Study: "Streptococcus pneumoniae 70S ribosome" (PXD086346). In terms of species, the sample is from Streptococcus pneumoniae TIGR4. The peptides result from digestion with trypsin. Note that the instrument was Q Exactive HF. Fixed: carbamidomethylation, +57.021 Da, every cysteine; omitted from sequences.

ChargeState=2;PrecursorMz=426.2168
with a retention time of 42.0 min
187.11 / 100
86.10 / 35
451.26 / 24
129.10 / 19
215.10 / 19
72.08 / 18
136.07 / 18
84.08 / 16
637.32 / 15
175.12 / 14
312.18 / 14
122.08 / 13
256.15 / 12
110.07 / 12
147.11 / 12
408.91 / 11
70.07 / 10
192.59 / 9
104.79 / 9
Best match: DVADIYR (65%)
Fragment matches:
m/z 72.08: immonium V
m/z 86.10: immonium L/I
m/z 136.07: immonium Y
m/z 175.12: y(1)
m/z 187.11: a(2)
m/z 215.10: b(2)
m/z 451.26: y(3)
m/z 637.32: y(5)